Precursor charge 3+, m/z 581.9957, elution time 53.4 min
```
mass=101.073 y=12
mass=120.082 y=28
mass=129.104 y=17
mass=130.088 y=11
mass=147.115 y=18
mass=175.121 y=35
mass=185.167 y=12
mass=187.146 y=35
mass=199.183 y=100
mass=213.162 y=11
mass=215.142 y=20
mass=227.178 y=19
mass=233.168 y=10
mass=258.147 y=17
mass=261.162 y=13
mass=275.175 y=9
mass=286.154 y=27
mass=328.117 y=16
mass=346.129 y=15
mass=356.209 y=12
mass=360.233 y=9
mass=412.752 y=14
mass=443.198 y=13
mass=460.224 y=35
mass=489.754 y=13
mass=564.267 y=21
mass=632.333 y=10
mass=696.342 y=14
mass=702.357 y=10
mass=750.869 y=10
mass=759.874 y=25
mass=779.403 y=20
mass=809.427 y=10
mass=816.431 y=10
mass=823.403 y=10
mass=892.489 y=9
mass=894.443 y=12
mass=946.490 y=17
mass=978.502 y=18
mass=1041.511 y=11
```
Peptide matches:
1. IPEGKDVLLFELDQK [0.90]
PTMs: none
Molecular formula: C80H130N18O25
Mass error: +11.4 ppm
Bond coverage: 5 of 14
Stretches of unproven order: I1-L8, E11-D13
Peaks accounted for: 147.12 = y_1, 275.18 = y_2, 632.33 = y_5, 779.40 = y_6, 892.49 = y_7, 129.10 = y_1-H2O, 130.09 = y_1-NH3, 258.15 = y_2-NH3, 101.07 = Q immonium, 120.08 = F immonium

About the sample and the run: Recorded for this sample: material: bacterial cells; medium: meat simulation medium; time: exponential growth phase. The digestion used trypsin. How were the spectra acquired? On Q Exactive HF-X, using HCD.